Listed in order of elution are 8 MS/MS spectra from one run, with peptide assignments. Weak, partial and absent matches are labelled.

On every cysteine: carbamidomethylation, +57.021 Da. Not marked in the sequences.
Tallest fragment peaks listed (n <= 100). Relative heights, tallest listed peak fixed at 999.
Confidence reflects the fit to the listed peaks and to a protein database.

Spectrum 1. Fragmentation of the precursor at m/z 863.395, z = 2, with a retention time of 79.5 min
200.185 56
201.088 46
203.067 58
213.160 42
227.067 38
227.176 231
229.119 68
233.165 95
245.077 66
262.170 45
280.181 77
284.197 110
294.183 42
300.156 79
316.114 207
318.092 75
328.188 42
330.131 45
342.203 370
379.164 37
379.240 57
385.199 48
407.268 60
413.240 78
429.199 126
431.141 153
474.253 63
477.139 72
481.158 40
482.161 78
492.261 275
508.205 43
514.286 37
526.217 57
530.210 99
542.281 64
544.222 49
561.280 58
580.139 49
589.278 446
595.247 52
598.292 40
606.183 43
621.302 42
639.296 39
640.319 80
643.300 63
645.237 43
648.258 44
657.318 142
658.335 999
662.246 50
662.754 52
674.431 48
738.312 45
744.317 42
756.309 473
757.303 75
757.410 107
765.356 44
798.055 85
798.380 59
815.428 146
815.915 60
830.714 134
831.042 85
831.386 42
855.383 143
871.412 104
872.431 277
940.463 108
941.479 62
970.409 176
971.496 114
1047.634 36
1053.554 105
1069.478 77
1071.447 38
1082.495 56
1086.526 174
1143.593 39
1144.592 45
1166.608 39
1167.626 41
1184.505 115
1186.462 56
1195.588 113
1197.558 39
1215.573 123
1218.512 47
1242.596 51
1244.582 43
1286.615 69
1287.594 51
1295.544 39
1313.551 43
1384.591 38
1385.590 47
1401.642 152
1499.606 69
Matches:
  LLDAEDVDVPS[+79.9663]PDEK[+4.0251] - firm
Peak annotations: {"y6-H3PO4": 658.335, "y6": 756.309, "b3": 342.203, "y8-H3PO4": 872.431, "y4": 492.261, "b2": 227.176, "internal-DAE": 316.114, "y8": 970.409, "y10-H3PO4": 1086.526, "internal-DAED": 431.141, "y13-H3PO4": 1401.642, "y7": 855.383, "internal-LDAE": 429.199, "y11-H3PO4": 1215.573, "y10": 1184.505, "y9-H3PO4": 971.496, "y7-H3PO4": 757.410, "b8": 871.412, "internal-LDA": 300.156, "b4": 413.240, "y2": 280.181, "y9": 1069.478, "internal-PS[+79.9663]PD": 477.139, "y12-H3PO4": 1286.615, "y13": 1499.606, "internal-LD": 229.119, "internal-ED": 245.077, "b5": 542.281, "y4-H2O": 474.253, "y5-H3PO4": 561.280, "y12 iso1": 1385.590, "internal-AE": 201.088, "y2-H2O": 262.170, "internal-DVD": 330.131, "y11": 1313.551, "internal-PS[+79.9663]PDE": 606.183, "b6-H2O": 639.296, "y11-H2O": 1295.544, "y12": 1384.591, "internal-ED-H2O": 227.067, "a5": 514.286}

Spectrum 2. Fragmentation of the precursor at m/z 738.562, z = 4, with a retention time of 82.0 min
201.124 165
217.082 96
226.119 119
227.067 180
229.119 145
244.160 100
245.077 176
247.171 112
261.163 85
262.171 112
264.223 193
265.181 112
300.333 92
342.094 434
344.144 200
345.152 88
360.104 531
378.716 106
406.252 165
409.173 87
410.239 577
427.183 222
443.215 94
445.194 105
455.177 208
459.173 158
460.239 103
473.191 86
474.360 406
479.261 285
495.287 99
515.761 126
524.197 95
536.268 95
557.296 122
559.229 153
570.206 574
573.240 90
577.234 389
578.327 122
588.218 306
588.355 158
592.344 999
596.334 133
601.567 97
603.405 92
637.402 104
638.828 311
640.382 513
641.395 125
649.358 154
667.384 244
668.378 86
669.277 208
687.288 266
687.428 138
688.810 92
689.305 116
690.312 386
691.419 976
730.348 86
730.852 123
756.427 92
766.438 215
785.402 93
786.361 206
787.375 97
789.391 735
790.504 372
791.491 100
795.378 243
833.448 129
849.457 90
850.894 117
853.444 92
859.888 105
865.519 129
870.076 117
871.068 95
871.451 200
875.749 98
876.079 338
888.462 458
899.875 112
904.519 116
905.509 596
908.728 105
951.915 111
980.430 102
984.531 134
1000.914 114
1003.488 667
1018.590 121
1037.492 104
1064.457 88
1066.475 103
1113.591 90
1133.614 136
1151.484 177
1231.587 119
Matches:
  K[+4.0251]NTFTAWS[+79.9663]DEES[+79.9663]DYEIDDR[+6.0201]DVNK[+4.0251] - firm
Peak annotations: {"y10++": 638.828, "b6": 667.384, "y13-H3PO4++": 795.378, "y7": 871.451, "b6-H2O": 649.358, "b9-H2O++": 559.229, "y8": 984.531, "b5": 596.334, "y5": 641.395, "y12-H3PO4++": 730.852, "y9++": 557.296, "b5-H2O": 578.327, "y16-H3PO4++": 1000.914, "y14-H2O++": 899.875, "b2": 247.171, "y2": 265.181, "y6++": 378.716, "y14-H3PO4++": 859.888, "b9-H3PO4": 1037.492, "b4": 495.287, "y6": 756.427, "b7": 853.444, "y9": 1113.591}

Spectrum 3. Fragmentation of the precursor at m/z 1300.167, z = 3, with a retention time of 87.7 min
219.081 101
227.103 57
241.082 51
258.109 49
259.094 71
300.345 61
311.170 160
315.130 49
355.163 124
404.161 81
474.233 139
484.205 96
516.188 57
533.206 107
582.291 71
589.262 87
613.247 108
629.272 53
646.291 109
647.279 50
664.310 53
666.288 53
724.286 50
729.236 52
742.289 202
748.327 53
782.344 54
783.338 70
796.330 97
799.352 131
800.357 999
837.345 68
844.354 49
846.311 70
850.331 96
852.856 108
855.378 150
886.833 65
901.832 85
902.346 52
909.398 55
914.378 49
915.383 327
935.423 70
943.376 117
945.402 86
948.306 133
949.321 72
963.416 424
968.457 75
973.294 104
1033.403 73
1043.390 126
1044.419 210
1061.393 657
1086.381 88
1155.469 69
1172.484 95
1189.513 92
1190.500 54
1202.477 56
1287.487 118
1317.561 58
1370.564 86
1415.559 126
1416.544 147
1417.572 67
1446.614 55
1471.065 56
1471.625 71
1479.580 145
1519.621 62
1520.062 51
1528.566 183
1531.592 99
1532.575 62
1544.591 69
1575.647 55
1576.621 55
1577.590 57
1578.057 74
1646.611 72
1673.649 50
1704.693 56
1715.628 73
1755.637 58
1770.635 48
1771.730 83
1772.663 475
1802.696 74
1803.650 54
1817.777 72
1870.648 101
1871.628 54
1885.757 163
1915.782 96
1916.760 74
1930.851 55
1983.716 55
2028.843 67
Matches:
  GSAPHSES[+79.9663]DLPEQEEEILGS[+79.9663]DDDEQEDPNDYCK[+4.0251] - fair
  GSAPHS[+79.9663]ESDLPEQEEEILGS[+79.9663]DDDEQEDPNDYCK[+4.0251] - speculative
  GS[+79.9663]APHSESDLPEQEEEILGS[+79.9663]DDDEQEDPNDYCK[+4.0251] - speculative
Peak annotations (best match): {"y6": 800.357, "b10": 1061.393, "y15-H3PO4": 1772.663, "b10-H3PO4": 963.416, "y7": 915.383, "y8": 1044.419, "internal-PEQEEE": 742.289, "y16-H3PO4": 1885.757, "y2": 311.170, "y11": 1416.544, "y3": 474.233, "b9": 948.306, "b10-H2O": 1043.390, "b13": 1415.559, "internal-PEQ": 355.163, "b12": 1287.487, "y16-H3PO4++": 943.376, "internal-PEQEE": 613.247, "b16-H3PO4++": 852.856, "y15": 1870.648, "y12": 1531.592, "b9-H3PO4": 850.331, "b17": 1915.782, "internal-PEQE": 484.205, "y9": 1172.484, "b12-H3PO4": 1189.513, "y4": 589.262, "y23-H3PO4++": 1370.564, "b16++": 901.832, "b16": 1802.696, "a10": 1033.403, "y14-H3PO4": 1715.628, "y13": 1646.611, "b17-H3PO4": 1817.777, "internal-EE": 259.094, "y6-NH3": 783.338, "b14": 1544.591, "y9-NH3": 1155.469, "b18": 2028.843, "y15-H3PO4++": 886.833, "b13-H3PO4": 1317.561, "internal-PE": 227.103, "b16-H3PO4": 1704.693, "b17-H3PO4++": 909.398, "b18-H3PO4": 1930.851, "y16": 1983.716, "b15-H3PO4": 1575.647, "b14-H3PO4": 1446.614, "y6-H2O": 782.344, "b7": 666.288, "internal-EE-H2O": 241.082, "b15": 1673.649, "internal-EQ": 258.109}

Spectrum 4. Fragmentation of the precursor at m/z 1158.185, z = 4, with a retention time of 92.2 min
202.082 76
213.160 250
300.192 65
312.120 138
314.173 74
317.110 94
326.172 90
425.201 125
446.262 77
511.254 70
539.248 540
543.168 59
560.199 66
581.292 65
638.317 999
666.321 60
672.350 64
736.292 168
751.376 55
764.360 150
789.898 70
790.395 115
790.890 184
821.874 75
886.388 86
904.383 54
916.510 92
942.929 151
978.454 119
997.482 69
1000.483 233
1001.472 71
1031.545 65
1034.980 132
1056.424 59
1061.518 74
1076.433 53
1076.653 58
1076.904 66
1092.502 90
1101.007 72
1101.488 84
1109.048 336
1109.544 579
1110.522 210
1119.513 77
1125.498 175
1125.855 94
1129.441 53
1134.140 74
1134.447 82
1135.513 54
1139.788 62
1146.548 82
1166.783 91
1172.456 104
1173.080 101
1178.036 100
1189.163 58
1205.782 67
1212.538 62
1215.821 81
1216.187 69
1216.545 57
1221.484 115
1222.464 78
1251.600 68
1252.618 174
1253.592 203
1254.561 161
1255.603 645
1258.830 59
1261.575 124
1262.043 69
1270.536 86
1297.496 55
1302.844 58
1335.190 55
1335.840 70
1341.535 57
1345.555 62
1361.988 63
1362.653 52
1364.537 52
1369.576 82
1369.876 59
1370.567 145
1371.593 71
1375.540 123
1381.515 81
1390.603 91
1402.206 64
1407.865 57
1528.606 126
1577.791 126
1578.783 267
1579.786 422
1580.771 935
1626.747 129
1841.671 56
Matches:
  LVSNDNEFDS[+79.9663]DEDEHS[+79.9663]DS[+79.9663]GNDLALEDHEDDDEEELLKR - tentative
  LVS[+79.9663]NDNEFDS[+79.9663]DEDEHSDS[+79.9663]GNDLALEDHEDDDEEELLKR - speculative
  LVS[+79.9663]NDNEFDSDEDEHS[+79.9663]DS[+79.9663]GNDLALEDHEDDDEEELLKR - speculative
  LVS[+79.9663]NDNEFDS[+79.9663]DEDEHS[+79.9663]DSGNDLALEDHEDDDEEELLKR - speculative
Peak annotations (best match): {"b2": 213.160, "y15++": 942.929, "y12++": 764.360, "y17++": 1034.980, "y10": 1261.575, "y16++": 978.454, "y20++": 1178.036, "y7": 916.510, "y18++": 1092.502, "y14++": 886.388, "y9": 1146.548, "y13++": 821.874, "b5-H2O": 511.254, "b3": 300.192, "y8": 1031.545, "y21-H3PO4++": 1212.538}

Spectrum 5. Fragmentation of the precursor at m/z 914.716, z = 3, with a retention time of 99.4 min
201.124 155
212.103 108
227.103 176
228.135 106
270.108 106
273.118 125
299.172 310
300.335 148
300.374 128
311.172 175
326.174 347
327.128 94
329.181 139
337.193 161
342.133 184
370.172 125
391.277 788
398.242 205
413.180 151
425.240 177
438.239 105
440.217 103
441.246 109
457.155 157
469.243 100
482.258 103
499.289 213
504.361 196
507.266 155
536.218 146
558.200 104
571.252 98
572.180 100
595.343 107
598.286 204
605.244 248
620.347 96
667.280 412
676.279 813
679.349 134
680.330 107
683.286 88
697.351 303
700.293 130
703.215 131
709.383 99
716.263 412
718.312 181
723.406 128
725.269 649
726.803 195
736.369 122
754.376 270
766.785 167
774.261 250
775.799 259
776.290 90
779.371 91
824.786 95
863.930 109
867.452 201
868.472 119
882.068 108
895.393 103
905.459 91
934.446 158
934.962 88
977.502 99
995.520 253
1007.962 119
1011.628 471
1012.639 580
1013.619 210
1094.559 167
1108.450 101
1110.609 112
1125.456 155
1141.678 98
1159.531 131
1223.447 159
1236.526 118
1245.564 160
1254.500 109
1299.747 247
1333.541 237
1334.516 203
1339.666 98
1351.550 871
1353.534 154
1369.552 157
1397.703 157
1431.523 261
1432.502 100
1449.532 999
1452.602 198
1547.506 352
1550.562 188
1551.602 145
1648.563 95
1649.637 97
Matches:
  ASNPVEVGIQVTPEDDDCLS[+79.9663]TSS[+79.9663]R[+6.0201] - fair
  ASNPVEVGIQVTPEDDDCLS[+79.9663]TS[+79.9663]SR[+6.0201] - speculative
Peak annotations (best match): {"y12-H3PO4": 1449.532, "y12-H3PO4++": 725.269, "y12": 1547.506, "internal-PVE": 326.174, "internal-GIQ": 299.172, "b7": 697.351, "b8": 754.376, "y13-H3PO4++": 775.799, "b10": 995.520, "y12++": 774.261, "y5-H3PO4": 605.244, "internal-VGIQ": 398.242, "b6": 598.286, "b9": 867.452, "y13-H3PO4": 1550.562, "internal-PED": 342.133, "y6-H3PO4": 718.312, "internal-PVEV": 425.240, "internal-NPV": 311.172, "y3-H3PO4": 337.193, "y10-H3PO4": 1223.447, "internal-PEDD": 457.155, "y4": 536.218, "internal-QVT": 329.181, "b7-H2O": 679.349, "y5": 703.215, "b4": 370.172, "b3": 273.118, "b8-H2O": 736.369, "a5": 441.246, "precursor-H3PO4+++": 882.068, "b7-NH3": 680.330, "internal-PVEVGI": 595.343, "y4-H3PO4": 438.239, "internal-NPVE": 440.217, "b5": 469.243, "b10-H2O": 977.502, "y14-H3PO4": 1649.637, "y13": 1648.563, "y13++": 824.786}

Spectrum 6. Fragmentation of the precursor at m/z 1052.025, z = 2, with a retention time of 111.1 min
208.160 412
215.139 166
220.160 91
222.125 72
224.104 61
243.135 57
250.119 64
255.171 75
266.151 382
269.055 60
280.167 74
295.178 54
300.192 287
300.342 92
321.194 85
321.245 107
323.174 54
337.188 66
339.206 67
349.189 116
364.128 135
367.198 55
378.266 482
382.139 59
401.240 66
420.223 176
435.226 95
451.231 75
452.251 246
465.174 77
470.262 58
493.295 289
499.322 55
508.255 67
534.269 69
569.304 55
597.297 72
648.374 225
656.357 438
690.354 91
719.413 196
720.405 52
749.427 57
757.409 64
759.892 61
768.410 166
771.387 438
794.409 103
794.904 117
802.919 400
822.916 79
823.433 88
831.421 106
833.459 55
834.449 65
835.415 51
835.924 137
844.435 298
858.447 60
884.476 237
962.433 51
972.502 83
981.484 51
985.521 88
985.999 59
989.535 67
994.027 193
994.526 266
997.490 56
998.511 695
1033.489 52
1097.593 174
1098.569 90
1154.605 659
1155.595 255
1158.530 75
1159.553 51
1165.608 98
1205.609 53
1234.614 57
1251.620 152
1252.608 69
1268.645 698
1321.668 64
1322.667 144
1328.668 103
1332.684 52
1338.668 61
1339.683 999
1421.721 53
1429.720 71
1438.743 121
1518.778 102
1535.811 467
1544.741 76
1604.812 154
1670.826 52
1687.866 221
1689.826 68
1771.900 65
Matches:
  SVLTS[+79.9663]PVANGVNLDYDGLGK[+4.0251] - firm
Peak annotations: {"y13": 1339.683, "y12": 1268.645, "y9": 998.511, "y11": 1154.605, "y4": 378.266, "y15": 1535.811, "y7": 771.387, "y6": 656.357, "y2": 208.160, "y16-H3PO4++": 802.919, "y5": 493.295, "b3": 300.192, "y8": 884.476, "y10": 1097.593, "y15++": 768.410, "internal-LT": 215.139, "y16-H3PO4": 1604.812, "y12-NH3": 1251.620, "y13-NH3": 1322.667, "internal-S[+79.9663]PV": 364.128, "y14": 1438.743, "y3": 321.245, "y15-NH3": 1518.778, "internal-TS[+79.9663]PV": 465.174, "b4": 401.240, "y13-H2O": 1321.668, "y15-NH3++": 759.892, "internal-TS[+79.9663]": 269.055, "internal-LTS[+79.9663]": 382.139, "b5-H3PO4": 470.262, "y14-NH3": 1421.721, "y9-NH3": 981.484}

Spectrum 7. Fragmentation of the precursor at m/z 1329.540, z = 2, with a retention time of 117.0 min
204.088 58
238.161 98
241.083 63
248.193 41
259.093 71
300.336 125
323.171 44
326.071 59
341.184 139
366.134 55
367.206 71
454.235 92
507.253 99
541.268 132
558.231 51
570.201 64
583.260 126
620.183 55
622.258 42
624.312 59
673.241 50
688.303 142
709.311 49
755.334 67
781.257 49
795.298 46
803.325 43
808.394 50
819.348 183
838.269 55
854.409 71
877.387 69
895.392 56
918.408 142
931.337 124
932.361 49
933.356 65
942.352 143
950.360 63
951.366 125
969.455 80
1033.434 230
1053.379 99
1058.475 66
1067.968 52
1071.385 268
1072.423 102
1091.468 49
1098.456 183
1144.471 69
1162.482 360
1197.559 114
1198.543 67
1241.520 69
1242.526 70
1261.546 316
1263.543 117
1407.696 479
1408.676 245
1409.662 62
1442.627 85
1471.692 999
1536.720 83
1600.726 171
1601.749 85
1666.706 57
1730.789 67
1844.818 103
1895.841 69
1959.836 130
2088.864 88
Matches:
  GTS[+79.9663]LMEDDEEPIVEDVMM[+15.9949]SSEGR[+6.0201] - fair
  GT[+79.9663]SLMEDDEEPIVEDVMM[+15.9949]SSEGR[+6.0201] - speculative
Peak annotations (best match): {"y13": 1471.692, "y13-CH4SO": 1407.696, "y10": 1162.482, "y11": 1261.546, "y9": 1033.434, "y7": 819.348, "y14": 1600.726, "y6": 688.303, "y8": 918.408, "b4-H3PO4": 341.184, "y5": 541.268, "y17": 1959.836, "y11-CH4SO": 1197.559, "y16": 1844.818, "y2": 238.161, "y4": 454.235, "y18": 2088.864, "y3": 367.206, "y8-CH4SO": 854.409, "internal-EE": 259.093, "y10-H2O": 1144.471, "y17-CH4SO": 1895.841, "b5": 570.201, "internal-EE-H2O": 241.083, "b3": 326.071}

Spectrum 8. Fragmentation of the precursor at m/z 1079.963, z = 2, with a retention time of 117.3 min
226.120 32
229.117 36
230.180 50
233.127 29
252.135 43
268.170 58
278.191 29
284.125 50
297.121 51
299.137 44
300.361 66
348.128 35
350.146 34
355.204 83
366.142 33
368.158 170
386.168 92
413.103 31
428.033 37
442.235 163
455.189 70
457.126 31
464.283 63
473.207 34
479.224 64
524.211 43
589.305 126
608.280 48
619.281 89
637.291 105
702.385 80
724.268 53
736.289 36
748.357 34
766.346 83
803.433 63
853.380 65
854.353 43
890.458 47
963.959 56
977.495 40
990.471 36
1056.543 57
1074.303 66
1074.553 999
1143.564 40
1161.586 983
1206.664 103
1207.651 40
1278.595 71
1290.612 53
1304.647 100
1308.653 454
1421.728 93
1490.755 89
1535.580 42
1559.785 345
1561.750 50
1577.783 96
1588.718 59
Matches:
  SASS[+79.9663]ASS[+79.9663]LFSPSSTLFSSSR[+6.0201] - speculative
  S[+79.9663]ASSASS[+79.9663]LFSPSSTLFSSSR[+6.0201] - speculative
  SAS[+79.9663]SASS[+79.9663]LFSPSSTLFSSSR[+6.0201] - speculative
Peak annotations (best match): {"y10": 1074.553, "y11": 1161.586, "y12": 1308.653, "y4": 442.235, "y5": 589.305, "y15-H3PO4": 1577.783, "y13": 1421.728, "b5-H3PO4": 386.168, "y14-H3PO4": 1490.755, "y3": 355.204, "y6": 702.385, "y7": 803.433, "y14": 1588.718, "y2": 268.170, "y10-H2O": 1056.543, "y8": 890.458, "y11-H2O": 1143.564, "y9": 977.495, "b6-H3PO4": 473.207, "b4": 413.103}

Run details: Organism of origin: Homo sapiens. Sample details: strain: Jurkat (CD22BBz CAR clone) co-incubated with NALM6; material: cells; time: 15 min co-incubation; extract: phosphopeptides (TiO2 and Fe-NTA enrichment); fraction: high pH fraction 6. Cleaved with trypsin. Spectra were recorded on Q Exactive HF-X using HCD fragmentation.